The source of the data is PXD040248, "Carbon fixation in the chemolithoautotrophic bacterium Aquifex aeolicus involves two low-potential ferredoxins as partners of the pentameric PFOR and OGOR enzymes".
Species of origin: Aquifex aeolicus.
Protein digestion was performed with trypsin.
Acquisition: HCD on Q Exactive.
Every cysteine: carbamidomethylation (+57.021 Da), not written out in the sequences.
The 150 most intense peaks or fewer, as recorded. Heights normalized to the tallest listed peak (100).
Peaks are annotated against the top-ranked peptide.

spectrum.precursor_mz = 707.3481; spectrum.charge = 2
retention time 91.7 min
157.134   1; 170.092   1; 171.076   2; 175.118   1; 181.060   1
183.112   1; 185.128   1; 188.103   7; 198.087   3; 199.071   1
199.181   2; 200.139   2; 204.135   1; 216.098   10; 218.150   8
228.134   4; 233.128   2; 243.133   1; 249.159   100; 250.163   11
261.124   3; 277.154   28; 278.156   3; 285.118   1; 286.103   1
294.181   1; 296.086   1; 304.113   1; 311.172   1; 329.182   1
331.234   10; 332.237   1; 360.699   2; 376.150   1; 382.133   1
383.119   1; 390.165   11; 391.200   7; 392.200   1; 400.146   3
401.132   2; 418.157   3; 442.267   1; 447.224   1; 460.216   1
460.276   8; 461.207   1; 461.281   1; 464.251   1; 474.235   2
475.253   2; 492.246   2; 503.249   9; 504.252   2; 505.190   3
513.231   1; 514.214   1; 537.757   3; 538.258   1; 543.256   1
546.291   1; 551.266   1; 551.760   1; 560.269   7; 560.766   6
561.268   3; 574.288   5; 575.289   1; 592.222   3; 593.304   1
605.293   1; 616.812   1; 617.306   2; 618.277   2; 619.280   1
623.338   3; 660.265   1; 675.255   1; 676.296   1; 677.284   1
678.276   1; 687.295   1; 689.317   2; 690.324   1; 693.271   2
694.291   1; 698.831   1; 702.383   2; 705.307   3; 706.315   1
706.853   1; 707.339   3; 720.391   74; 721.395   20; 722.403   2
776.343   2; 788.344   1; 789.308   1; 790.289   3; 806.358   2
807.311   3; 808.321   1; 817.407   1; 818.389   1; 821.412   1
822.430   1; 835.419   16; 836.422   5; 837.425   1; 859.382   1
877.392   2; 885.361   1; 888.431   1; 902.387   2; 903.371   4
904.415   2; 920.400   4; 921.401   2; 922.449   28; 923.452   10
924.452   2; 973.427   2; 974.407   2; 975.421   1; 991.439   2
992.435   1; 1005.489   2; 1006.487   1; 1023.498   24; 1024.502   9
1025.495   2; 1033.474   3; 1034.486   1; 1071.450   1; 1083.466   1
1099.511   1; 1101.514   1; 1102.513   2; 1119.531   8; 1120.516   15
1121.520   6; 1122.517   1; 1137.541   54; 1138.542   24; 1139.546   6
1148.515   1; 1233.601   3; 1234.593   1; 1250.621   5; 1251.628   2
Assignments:
LA-28 internal: 157.134
LA internal: 185.128
NT-28 internal: 188.103
NT-18 internal: 198.087
y2-18: 200.139
NT internal: 216.098
y2: 218.150
LN internal: 228.134
PY-28 internal: 233.128
EL internal: 243.133
a2: 249.159
a2+i: 250.163
PY internal: 261.124
b2: 277.154
b2+i: 278.156
TSD-18 internal: 286.103
TSD internal: 304.113
LNT-18 internal: 311.172
LNT internal: 329.182
y3: 331.234
y3+i: 332.237
y6^2: 360.699
DPY internal: 376.150
PYE internal: 390.165
b3: 391.200
b3+i: 392.200
NTSD internal: 418.157
y4-18: 442.267
y4: 460.276
y4+i: 461.281
a4: 464.251
b4-18: 474.235
b4: 492.246
y9-18^2: 503.249
DPYE internal: 505.190
y10-18^2: 560.269
y10-18^2+i: 560.766
y10-18^2+2i: 561.268
PYELA internal: 574.288
PYELA internal+i: 575.289
y11-18^2: 616.812
y11-17^2: 617.306
y5: 623.338
b6-18: 676.296
p-17^2: 698.831
y6-18: 702.383
y6: 720.391
y6+i: 721.395
y6+2i: 722.403
y7-18: 817.407
y7-17: 818.389
y7: 835.419
y7+i: 836.422
y7+2i: 837.425
y8: 922.449
y8+i: 923.452
y8+2i: 924.452
y9-18: 1005.489
y9-18+i: 1006.487
y9: 1023.498
y9+i: 1024.502
b9: 1083.466
y10-18: 1119.531
y10-17: 1120.516
y10-17+i: 1121.520
y10-17+2i: 1122.517
y10: 1137.541
y10+i: 1138.542
y10+2i: 1139.546
y11-17: 1233.601
y11: 1250.621
y11+i: 1251.628
Best candidate: YLNTSDPYELAK
Confidence: 99%
Formula: C64H96N14O22; Calculated monoisotopic mass: 1412.6824 Da; Error: -0.5 ppm; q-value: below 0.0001; Measured neutral mass: 1412.682 Da